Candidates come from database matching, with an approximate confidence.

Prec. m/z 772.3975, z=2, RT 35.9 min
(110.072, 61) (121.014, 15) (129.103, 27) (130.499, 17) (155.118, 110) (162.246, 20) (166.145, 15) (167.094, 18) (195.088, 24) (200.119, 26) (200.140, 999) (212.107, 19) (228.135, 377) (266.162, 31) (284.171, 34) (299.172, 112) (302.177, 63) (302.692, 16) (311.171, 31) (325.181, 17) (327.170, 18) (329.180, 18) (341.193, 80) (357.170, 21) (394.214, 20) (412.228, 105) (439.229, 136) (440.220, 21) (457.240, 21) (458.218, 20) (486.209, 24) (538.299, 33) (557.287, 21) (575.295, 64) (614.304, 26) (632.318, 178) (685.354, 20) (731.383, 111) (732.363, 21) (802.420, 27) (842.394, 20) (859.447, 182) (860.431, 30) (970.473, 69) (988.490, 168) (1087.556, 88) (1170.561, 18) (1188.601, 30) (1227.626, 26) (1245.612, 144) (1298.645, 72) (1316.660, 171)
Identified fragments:
284.171	y2+ +HK
341.193	y3+ +G
412.228	y4+ +A
575.295	y5+ +Y
632.318	y6+ +G
731.383	y7+ +V
802.420	y8+ +A
859.447	y9+ +G
988.490	y10+ +E
1087.556	y11+ +V
1188.601	y12+ +T
1245.612	y13+ +G
1316.660	y14+ +A
228.135	b2+ +[Carbamidomethyl]-AV
299.172	b3+ +A
457.240	b5+ +GT
685.354	b7+ +VE
129.103	y1-H2O+
266.162	y2-H2O+
970.473	y10-H2O+
1227.626	y13-H2O+
614.304	y13-H2O++
1298.645	y14-H2O+
439.229	b5-H2O+
538.299	b6-H2O+
200.140	a2+
167.094	internal-GH-CO
195.088	internal-GH
329.180	internal-VAGT
110.072	imm H
Peptide call: [Carbamidomethyl]-AVAGTVEGAVGYAGHK (confidence 70%); another sequence or form (confidence 30%)
Precursor neutral mass: 1542.780 Da

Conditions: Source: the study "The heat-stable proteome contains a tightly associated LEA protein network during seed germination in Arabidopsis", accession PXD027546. Source species: Arabidopsis thaliana. The study follows Arabidopsis seed germination over 72 hours, from dry seed through 24, 36, 48, 60 and 72 hours after imbibition. It focuses on the heat-stable proteome, including late embryogenesis abundant proteins, alongside primary metabolites. Three biological replicates per time point were used for proteomics. Recorded for this sample: strain: Col-0; genotype: wild type; extract: heat-stable protein fraction. Enzymatic digestion was performed using trypsin. Peptides were fragmented with HCD and the spectra were recorded on Q Exactive HF.